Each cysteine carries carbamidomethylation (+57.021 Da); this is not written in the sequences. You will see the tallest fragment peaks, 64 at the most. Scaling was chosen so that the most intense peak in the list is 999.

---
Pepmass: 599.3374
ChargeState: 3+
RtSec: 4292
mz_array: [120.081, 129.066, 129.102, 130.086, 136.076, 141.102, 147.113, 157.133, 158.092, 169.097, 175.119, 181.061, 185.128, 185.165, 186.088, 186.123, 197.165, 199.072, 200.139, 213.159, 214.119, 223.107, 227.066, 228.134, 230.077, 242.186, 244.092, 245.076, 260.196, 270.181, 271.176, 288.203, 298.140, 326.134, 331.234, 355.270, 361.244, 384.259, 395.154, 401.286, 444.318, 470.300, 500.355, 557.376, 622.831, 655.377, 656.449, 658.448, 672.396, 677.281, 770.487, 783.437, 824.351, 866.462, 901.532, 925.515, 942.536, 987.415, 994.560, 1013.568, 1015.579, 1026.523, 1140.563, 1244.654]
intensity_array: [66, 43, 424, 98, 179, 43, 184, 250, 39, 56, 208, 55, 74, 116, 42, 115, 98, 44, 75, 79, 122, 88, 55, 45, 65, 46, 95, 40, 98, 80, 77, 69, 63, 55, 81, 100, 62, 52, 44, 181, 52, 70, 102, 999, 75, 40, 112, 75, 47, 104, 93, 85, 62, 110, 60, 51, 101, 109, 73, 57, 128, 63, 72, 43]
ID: KILDQGQAGDNVGVLLR (prob. 99%)
Molecular formula: C77H134N24O25
Matched intensity: 42%
Bonds covered: 13 of 16
Order not fixed by the main ion series: K1-I2, Q5-G6, G9-D10
What each peak is: 158.09 (y1-NH3); 175.12 (y1); 242.19 (b2); 244.09 (int(AGD)); 270.18 (int(GVL)); 271.18 (y2-NH3); 288.20 (y2); 355.27 (b3); 384.26 (y3-NH3); 401.29 (y3); 470.30 (b4); 500.36 (y4); 557.38 (y5); 655.38 (b6); 656.45 (y6); 770.49 (y7); 783.44 (b7); 925.52 (y9-NH3); 942.54 (y9); 1013.57 (y10); 1026.52 (b10); 1140.56 (b11)

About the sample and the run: The peptides result from digestion with trypsin. Peptides were fragmented with HCD and the spectra were recorded on Q Exactive.